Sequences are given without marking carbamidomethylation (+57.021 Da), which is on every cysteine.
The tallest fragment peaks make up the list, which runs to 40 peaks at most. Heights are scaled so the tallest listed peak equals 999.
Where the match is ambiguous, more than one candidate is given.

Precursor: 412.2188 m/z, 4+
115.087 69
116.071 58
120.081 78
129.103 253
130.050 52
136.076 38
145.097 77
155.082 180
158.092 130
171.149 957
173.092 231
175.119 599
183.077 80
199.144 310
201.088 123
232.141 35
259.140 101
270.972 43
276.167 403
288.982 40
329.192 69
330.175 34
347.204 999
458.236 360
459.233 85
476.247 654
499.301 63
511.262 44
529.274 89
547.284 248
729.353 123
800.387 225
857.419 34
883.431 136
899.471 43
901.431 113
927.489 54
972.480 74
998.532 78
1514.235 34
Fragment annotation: 175.119 (y1 +R) | 276.167 (y2 +T) | 347.204 (y3 +A) | 476.247 (y4 +E) | 547.284 (y5 +A) | 199.144 (b2 +VV) | 927.489 (b8) | 998.532 (b9 +A) | 158.092 (y1-NH3) | 259.140 (y2-NH3) | 329.192 (y3-H2O) | 330.175 (y3-NH3) | 458.236 (y4-H2O) | 529.274 (y5-H2O) | 901.431 (y9-H2O) | 171.149 (a2) | 145.097 (internal AT-CO) | 155.082 (internal AT-H2O) | 173.092 (internal AT) | 183.077 (internal AE-H2O) | 201.088 (internal AE)
Candidate: VVKERDAEATAEATR, confident, 99%
Calculated monoisotopic mass: 1644.8431 Da | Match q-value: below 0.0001 | Observed mass: 1644.846 Da | Residues whose order the peaks leave open: K3-E8

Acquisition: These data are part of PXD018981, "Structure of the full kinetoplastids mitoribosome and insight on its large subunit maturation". Species listed for the study: Leishmania tarentolae and Trypanosoma cruzi cruzi. Proteins precipitated in cold ammonium acetate/methanol, digested with trypsin, analysed by nanoLC-MS/MS on a Q Exactive Plus with EASY-nanoLC 1000, label-free. Proteins were subjected to digestion with trypsin. Fragmented using HCD.